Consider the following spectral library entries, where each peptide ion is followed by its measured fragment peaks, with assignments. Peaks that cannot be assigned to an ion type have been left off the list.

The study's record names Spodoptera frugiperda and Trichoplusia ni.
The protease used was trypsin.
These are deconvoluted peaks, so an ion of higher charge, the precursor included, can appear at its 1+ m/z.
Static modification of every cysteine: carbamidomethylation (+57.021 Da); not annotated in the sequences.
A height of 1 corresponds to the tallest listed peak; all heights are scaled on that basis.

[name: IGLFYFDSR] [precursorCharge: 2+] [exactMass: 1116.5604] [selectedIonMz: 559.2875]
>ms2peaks
'112.087': 0.024 (imm. R-NH3)
'120.081': 0.562 (imm. F)
'136.076': 0.157 (imm. Y)
'143.118': 0.100 (a2)
'158.092': 0.079 (y1-NH3)
'171.113': 0.275 (b2)
'175.119': 0.289 (y1)
'233.165': 0.191 (int LF-CO)
'244.140': 0.024 (y2-H2O)
'245.125': 0.076 (y2-NH3)
'261.159': 0.080 (int LF)
'262.151': 1.000 (y2)
'283.144': 0.142 (int FY-CO)
'284.196': 0.129 (b3)
'311.138': 0.067 (int FY)
'318.181': 0.088 (int GLF)
'360.153': 0.037 (y3-NH3)
'377.176': 0.064 (y3)
'426.166': 0.024 (int YFD)
'494.236': 0.045 (y8-NH3²⁺)
'507.219': 0.042 (y4-NH3)
'524.246': 0.193 (y4)
'573.234': 0.010 (int FYFD)
'670.284': 0.025 (y5-NH3)
'687.308': 0.468 (y5)
'817.356': 0.013 (y6-NH3)
'834.377': 0.561 (y6)
'947.462': 0.109 (y7)
'1004.481': 0.432 (y8)
END
Confidence in the match: confident, 99%

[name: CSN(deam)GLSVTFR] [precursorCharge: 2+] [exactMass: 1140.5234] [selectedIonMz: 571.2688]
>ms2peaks
'120.081': 0.437 (imm. F)
'133.043': 0.786 (a1)
'143.118': 0.056 (int GL-CO)
'158.092': 0.094 (y1-NH3)
'159.113': 0.082 (int SV-CO)
'171.113': 0.049 (int GL)
'173.129': 0.089 (int LS-CO)
'175.119': 0.547 (y1)
'183.113': 0.063 (int LS-H2O)
'187.108': 0.041 (int SV)
'201.124': 0.083 (int LS)
'220.075': 0.748 (a2)
'221.128': 0.062 (int TF-CO)
'230.059': 0.074 (b2-H2O)
'240.134': 0.068 (int GLS-H2O)
'248.070': 0.272 (b2)
'249.123': 0.075 (int TF)
'258.144': 0.086 (int GLS)
'305.160': 0.102 (y2-NH3)
'322.188': 0.120 (y2)
'345.088': 0.055 (b3-H2O)
'373.173': 0.056 (int SN(deam)GL)
'403.092': 0.042 (b4-NH3)
'406.210': 0.128 (y3-NH3)
'423.235': 0.330 (y3)
'522.305': 0.238 (y4)
'609.335': 0.851 (y5)
'722.421': 0.257 (y6)
'779.440': 0.868 (y7)
'876.453': 0.074 (y8-H2O)
'877.444': 0.149 (y8-NH3)
'894.468': 1.000 (y8)
'963.488': 0.115 (y9-H2O)
'981.500': 0.469 (y9)
END
Confidence in the match: confident, 99%

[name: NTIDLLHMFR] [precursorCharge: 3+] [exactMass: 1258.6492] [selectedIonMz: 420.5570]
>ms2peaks
'110.072': 0.348 (imm. H)
'120.081': 0.079 (imm. F)
'158.093': 0.014 (y1-NH3)
'175.119': 0.158 (y1)
'187.144': 0.109 (int TI-CO)
'188.103': 0.109 (a2)
'197.128': 0.124 (int TI-H2O)
'198.087': 0.029 (b2-H2O)
'199.072': 0.011 (b2-NH3)
'199.180': 0.034 (int LL-CO)
'201.123': 0.217 (int ID-CO)
'215.139': 0.012 (int TI)
'216.098': 0.050 (b2)
'223.156': 0.013 (int LH-CO)
'227.176': 0.011 (int LL)
'229.118': 0.173 (int ID)
'251.149': 0.058 (int LH)
'269.106': 0.054 (int HM)
'305.161': 0.028 (y2-NH3)
'322.187': 0.118 (y2)
'342.202': 0.038 (int IDL)
'382.188': 0.016 (int LHM)
'436.200': 0.013 (y3-NH3)
'453.227': 0.412 (y3)
'573.261': 0.022 (y4-NH3)
'590.286': 1.000 (y4)
'703.370': 0.368 (y5)
'816.455': 0.152 (y6)
'931.482': 0.302 (y7)
'1044.561': 0.017 (y8)
END
Confidence in the match: confident, 99%

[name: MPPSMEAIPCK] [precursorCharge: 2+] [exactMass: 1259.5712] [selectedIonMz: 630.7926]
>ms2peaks
'129.102': 0.168 (y1-H2O)
'130.086': 0.084 (y1-NH3)
'133.043': 0.103 (imm. C(cam))
'147.113': 0.157 (y1)
'201.104': 0.269 (a2)
'229.100': 0.096 (b2)
'282.145': 0.034 (int PPS)
'298.120': 0.029 (int PSM-H2O)
'307.143': 0.180 (y2)
'316.131': 0.030 (int PSM)
'326.152': 0.058 (b3)
'332.127': 0.041 (int MEA)
'348.119': 0.023 (int SME)
'386.184': 0.054 (y3-H2O)
'404.196': 1.000 (y3)
'413.186': 0.042 (b4)
'419.159': 0.039 (int SMEA)
'445.174': 0.078 (int PSME)
'516.213': 0.289 (int PSMEA)
'516.746': 0.066 (y9²⁺)
'517.280': 0.042 (y4)
'542.228': 0.057 (int PPSME)
'588.317': 0.037 (y5)
'613.263': 0.144 (int PPSMEA)
'717.360': 0.033 (y6)
'848.408': 0.040 (y7)
'935.431': 0.063 (y8)
'1032.485': 0.210 (y9)
'1129.538': 0.312 (y10)
END
Confidence in the match: confident, 99%